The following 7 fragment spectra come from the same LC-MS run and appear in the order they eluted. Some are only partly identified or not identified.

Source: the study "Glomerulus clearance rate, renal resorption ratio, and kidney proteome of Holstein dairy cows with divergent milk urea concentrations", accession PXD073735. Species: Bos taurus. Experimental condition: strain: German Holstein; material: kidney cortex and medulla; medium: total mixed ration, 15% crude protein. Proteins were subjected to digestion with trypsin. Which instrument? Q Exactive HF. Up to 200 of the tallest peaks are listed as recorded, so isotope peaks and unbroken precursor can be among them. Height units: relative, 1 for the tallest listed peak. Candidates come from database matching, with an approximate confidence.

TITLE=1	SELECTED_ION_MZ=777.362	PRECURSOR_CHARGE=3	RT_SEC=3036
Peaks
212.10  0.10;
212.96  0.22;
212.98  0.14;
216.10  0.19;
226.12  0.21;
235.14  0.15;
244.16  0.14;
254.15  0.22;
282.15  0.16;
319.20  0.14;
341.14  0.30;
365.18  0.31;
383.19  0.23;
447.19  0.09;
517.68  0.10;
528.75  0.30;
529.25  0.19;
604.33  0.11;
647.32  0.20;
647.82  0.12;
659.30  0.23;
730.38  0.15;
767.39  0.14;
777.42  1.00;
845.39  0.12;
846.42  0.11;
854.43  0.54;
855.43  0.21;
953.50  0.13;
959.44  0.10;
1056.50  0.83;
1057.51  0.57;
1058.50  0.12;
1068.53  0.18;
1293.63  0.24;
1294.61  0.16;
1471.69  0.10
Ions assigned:
604.33: y5
767.39: y6 +Y
854.43: y7 +S
953.50: y8 +V
1068.53: y9 +D
1293.63: y11 +PQ
647.32: y11++
235.14: a2
341.14: internal PQD
647.82: y11++ 13C
855.43: y7 13C
Possible peptides:
#1 VYDC[+71.0371]VGAQEPQDVSYENTLK with an M+1 precursor - 0.90
Theoretical neutral mass: 2328.0580 Da
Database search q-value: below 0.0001
Protein's organism: Bos taurus
Observed mass: 2329.064 Da (M+1 peak)
Order not shown by the fragments: V1-E9, P10-Q11, E16-K20

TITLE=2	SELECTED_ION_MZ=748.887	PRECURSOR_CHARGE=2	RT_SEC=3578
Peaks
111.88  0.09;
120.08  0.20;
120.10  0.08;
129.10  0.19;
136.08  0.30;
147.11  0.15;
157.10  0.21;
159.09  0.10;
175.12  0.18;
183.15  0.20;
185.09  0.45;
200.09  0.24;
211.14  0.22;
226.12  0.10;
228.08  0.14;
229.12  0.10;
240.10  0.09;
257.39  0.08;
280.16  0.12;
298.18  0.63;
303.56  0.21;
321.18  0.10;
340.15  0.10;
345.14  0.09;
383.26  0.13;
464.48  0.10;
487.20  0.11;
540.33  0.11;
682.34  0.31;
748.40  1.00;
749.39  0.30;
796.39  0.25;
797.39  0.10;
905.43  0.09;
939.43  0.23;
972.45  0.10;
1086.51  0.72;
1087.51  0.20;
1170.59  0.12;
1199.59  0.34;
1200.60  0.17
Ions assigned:
147.11: y1 +K
321.18: y3 +SS
682.34: y6 +PTY
796.39: y7 +N
939.43: y8 +E[+14.0157]
1086.51: y9 +F
1199.59: y10 +I
185.09: b2 +SP
298.18: b3 +I
129.10: y1-H2O
280.16: b3-H2O
157.10: a2
183.15: internal PI-CO
211.14: internal PI
120.08: imm. F
136.08: imm. Y
797.39: y7 13C
1087.51: y9 13C
1200.60: y10 13C
Possible peptides:
#1 SPIIFE[+14.0157]NPTYSSK - 0.90
Theoretical neutral mass: 1495.7559 Da
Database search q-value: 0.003
Protein's organism: Bos taurus
Observed mass: 1495.759 Da
Order not shown by the fragments: S1-P2, P8-Y10

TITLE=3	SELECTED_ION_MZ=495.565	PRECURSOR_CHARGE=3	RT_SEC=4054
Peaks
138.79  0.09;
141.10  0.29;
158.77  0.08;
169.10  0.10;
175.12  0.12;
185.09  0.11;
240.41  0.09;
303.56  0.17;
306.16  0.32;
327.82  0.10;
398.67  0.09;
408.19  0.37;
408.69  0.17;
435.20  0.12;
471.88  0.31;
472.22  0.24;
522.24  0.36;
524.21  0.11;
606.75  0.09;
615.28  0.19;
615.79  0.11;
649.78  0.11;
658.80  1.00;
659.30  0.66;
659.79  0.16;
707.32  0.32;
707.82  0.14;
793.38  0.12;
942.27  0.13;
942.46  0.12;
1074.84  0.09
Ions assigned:
175.12: y1 +R
306.16: y2 +M
435.20: y3 +E
522.24: y4 +S
793.38: y7 +TGL
615.28: y10++ +WID[+21.9819]
658.80: y11++ +S
707.32: y12++ +P
471.88: y12+++
169.10: b2 +AP
649.78: y11-H2O++
141.10: a2
185.09: internal PS
472.22: y12+++ 13C
615.79: y10++ 13C
659.30: y11++ 13C
659.79: y11++ 13C2
707.82: y12++ 13C
Possible peptides:
#1 APSWIDTGLSEMR and a sodium ion in place of a proton (+21.982 Da), position not fixed by the fragments - 0.90
Protein's organism: Bos taurus
Observed mass: 1483.673 Da

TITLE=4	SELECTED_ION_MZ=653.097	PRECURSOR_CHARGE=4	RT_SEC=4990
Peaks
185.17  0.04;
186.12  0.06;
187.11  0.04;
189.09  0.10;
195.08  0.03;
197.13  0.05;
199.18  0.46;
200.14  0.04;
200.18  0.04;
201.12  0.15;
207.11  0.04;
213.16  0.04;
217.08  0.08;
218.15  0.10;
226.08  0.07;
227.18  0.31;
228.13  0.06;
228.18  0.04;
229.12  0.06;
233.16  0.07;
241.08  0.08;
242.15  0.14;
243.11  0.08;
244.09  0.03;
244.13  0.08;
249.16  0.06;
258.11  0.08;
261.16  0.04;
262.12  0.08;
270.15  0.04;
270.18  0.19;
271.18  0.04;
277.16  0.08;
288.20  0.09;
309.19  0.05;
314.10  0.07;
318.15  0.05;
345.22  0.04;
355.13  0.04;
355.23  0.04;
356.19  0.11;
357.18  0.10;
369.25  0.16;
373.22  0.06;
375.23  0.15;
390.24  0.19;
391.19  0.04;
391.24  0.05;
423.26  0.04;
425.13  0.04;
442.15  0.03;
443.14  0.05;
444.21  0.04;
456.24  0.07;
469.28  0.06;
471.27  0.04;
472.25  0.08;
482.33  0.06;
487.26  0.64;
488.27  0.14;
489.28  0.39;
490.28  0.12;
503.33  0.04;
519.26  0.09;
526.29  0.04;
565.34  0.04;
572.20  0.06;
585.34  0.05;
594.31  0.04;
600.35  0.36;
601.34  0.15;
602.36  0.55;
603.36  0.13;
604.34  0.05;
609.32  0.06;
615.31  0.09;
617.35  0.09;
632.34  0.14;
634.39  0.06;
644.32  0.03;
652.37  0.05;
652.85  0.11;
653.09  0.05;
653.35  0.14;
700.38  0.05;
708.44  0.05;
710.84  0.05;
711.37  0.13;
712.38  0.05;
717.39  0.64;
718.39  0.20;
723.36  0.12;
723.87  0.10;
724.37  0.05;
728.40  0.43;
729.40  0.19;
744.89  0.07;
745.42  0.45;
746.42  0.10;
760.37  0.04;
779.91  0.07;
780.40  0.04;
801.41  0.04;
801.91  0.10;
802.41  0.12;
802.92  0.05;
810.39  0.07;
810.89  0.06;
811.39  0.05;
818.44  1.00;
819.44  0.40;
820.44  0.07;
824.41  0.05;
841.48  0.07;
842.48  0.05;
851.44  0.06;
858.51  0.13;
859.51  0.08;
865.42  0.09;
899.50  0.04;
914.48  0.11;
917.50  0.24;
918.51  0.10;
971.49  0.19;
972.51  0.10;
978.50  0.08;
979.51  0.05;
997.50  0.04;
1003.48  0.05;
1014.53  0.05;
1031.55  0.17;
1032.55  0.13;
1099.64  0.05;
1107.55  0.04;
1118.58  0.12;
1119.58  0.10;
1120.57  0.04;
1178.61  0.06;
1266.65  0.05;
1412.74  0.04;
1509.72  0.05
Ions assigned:
288.20: y2 +LR
375.23: y3 +S
489.28: y4 +N
602.36: y5 +L
717.39: y6 +D
818.44: y7 +T
917.50: y8 +V
1031.55: y9 +N
1178.61: y10 +F
1509.72: y13 +EDS
227.18: b2 +II
390.24: b3 +Y
503.33: b4 +L
745.42: b6 +NQ
858.51: b7 +L
1099.64: b9 +LQ
471.27: y4-H2O
472.25: y4-NH3
585.34: y5-NH3
801.41: y7-NH3
899.50: y8-H2O
1014.53: y9-NH3
810.39: y14-H2O++
600.35: b5-NH3
728.40: b6-NH3
841.48: b7-NH3
1412.74: b12-H2O
199.18: a2
652.85: prec++++
189.09: internal TD-CO
200.14: internal LN-CO
201.12: internal VT
217.08: internal TD
228.13: internal LN
229.12: internal DL
242.15: internal QL
243.11: internal NQ
249.16: internal IY-CO
258.11: internal QE
262.12: internal FN
277.16: internal IY
355.23: internal QLL
356.19: internal LNQ
444.21: internal TDLN
469.28: internal LNQL
519.26: internal YLNQ
200.18: a2 13C
228.18: b2 13C
391.24: b3 13C
490.28: y4 13C
601.34: b5-NH3 13C
603.36: y5 13C
653.09: prec++++ 13C
718.39: y6 13C
729.40: b6-NH3 13C
746.42: b6 13C
810.89: y14-H2O++ 13C
811.39: y14-H2O++ 13C2
819.44: y7 13C
820.44: y7 13C2
842.48: b7-NH3 13C
859.51: b7 13C
918.51: y8 13C
1032.55: y9 13C
Possible peptides:
#1 IIYLNQLLQEDSFNVTDLNSLR with an M+1 precursor - 0.99
Theoretical neutral mass: 2607.3544 Da
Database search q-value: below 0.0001
Protein's organism: Bos taurus
Observed mass: 2608.359 Da (M+1 peak)
Order not shown by the fragments: N5-Q6, L8-Q9, E10-S12, L21-R22

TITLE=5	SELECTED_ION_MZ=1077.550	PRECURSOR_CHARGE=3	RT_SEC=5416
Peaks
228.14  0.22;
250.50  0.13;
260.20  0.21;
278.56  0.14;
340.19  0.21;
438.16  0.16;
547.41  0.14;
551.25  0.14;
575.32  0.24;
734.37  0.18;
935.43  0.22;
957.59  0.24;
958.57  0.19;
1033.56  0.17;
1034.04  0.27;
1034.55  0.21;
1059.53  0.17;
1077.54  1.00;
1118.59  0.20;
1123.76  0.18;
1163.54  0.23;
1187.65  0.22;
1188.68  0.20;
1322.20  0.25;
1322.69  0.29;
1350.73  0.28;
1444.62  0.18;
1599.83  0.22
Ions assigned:
260.20: y2 +IK
575.32: y4 +EW
957.59: y8
1350.73: y11 +YVM
1033.56: y17++
228.14: b2 +VQ
Possible peptides:
#1 VQAGNNSLYNTPPC[+71.0371]FSIYVMGLVLEWIK with an M+3 precursor - 0.20
#2 VQAGNN[+0.9840]SLYNTPPC[+71.0371]FSIYVMGLVLEWIK with an M+2 precursor - 0.15
#3 VQAGN[+0.9840]NSLYNTPPC[+71.0371]FSIYVMGLVLEWIK with an M+2 precursor - 0.10
#4 VQAGNNSLYN[+0.9840]TPPC[+71.0371]FSIYVMGLVLEWIK with an M+2 precursor - 0.10
Observed mass: 3229.628 Da (M+3 peak)

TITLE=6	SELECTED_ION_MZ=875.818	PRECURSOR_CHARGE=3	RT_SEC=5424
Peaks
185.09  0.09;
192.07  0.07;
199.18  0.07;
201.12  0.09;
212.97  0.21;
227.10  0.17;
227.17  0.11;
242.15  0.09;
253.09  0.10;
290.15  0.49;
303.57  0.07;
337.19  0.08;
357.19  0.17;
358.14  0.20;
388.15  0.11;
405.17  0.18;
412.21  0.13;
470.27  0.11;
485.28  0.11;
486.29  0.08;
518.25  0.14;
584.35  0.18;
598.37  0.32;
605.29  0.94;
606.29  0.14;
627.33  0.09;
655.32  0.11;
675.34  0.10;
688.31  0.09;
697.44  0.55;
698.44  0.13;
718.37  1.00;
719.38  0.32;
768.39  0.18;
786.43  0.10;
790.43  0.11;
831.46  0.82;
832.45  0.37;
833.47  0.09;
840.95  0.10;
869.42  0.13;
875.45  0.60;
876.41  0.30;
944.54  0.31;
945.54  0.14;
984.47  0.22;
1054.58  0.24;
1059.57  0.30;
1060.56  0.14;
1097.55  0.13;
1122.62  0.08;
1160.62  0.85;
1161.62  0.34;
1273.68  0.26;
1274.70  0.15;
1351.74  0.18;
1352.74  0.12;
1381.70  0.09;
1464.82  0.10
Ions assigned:
290.15: y2 +DR
405.17: y3 +D
518.25: y4 +L
605.29: y5 +S
718.37: y6 +L
831.46: y7 +L
944.54: y8 +I
1059.57: y9 +D
1160.62: y10 +T
1273.68: y11 +I
584.35: b5
697.44: b6 +L
1054.58: b9 +PEM
1351.74: b12 +PSL
1464.82: b13 +I
840.95: b15++ +TD
388.15: y3-NH3
185.09: internal PS
199.18: internal IL-CO
201.12: internal SL
227.10: internal PE
227.17: internal IL
357.19: internal GWI
358.14: internal PEM
470.27: internal GWIL
485.28: internal KGWI
627.33: internal PSLITD
606.29: y5 13C
698.44: b6 13C
719.38: y6 13C
832.45: y7 13C
945.54: y8 13C
1161.62: y10 13C
1352.74: b12 13C
Possible peptides:
#1 VKGWILPEMPSLITDILLSLDDR with an M+1 precursor - 0.99
Theoretical neutral mass: 2623.4295 Da
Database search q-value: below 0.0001
Protein's organism: Bos taurus
Observed mass: 2624.432 Da (M+1 peak)
Order not shown by the fragments: V1-I5, P7-M9, P10-L12, D22-R23

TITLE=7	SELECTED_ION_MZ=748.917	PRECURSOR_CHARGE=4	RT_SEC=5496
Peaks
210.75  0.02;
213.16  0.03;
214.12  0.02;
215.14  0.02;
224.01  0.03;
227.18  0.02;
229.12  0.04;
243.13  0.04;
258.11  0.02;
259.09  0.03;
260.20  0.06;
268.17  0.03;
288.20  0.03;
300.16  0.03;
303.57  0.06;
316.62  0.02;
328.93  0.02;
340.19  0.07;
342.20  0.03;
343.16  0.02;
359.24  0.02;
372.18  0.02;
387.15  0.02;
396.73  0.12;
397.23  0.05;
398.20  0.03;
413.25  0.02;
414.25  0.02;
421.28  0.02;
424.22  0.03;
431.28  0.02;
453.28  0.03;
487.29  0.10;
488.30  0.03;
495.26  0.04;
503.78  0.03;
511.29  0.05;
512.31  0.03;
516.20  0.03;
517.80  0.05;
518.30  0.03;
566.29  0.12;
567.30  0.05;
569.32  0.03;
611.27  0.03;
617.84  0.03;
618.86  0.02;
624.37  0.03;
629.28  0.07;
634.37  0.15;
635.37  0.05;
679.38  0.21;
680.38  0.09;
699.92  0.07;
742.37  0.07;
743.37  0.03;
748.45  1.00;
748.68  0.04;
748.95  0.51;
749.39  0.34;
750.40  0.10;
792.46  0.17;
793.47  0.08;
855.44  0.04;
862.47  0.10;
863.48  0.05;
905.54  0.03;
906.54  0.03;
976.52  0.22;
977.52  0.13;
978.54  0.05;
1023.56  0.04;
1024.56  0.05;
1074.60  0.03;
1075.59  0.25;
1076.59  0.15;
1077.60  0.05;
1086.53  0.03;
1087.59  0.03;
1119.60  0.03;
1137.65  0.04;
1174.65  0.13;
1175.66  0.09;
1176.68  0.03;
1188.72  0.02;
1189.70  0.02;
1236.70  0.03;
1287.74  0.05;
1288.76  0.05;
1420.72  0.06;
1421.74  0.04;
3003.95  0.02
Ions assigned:
288.20: y2 +LR
359.24: y3 +A
487.29: y5 +GA
634.37: y6 +F
862.47: y8 +LD
976.52: y9 +N
1075.59: y10 +V
1174.65: y11 +V
1287.74: y12 +L
268.17: b3 +AVP
413.25: y4-NH3
1119.60: y21-NH3++
214.12: internal AAA
258.11: internal AAD
300.16: internal ADL
342.20: internal DLL
343.16: internal NLD
387.15: internal EAAD
398.20: internal PSAAA
424.22: internal PAPSA
495.26: internal PAPSAA
511.29: internal PSAAAL
635.37: y6 13C
977.52: y9 13C
1076.59: y10 13C
1077.60: y10 13C2
1288.76: y12 13C
Possible peptides:
#1 AVPAPSAAALLLEEAADLLVVNLDFGAALR with an M+2 precursor - 0.90
Theoretical neutral mass: 2989.6488 Da
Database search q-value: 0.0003
Protein's organism: Bos taurus
Observed mass: 2991.639 Da (M+2 peak)
Order not shown by the fragments: A1-P3, A4-L18, L23-D24, G26-A27, L29-R30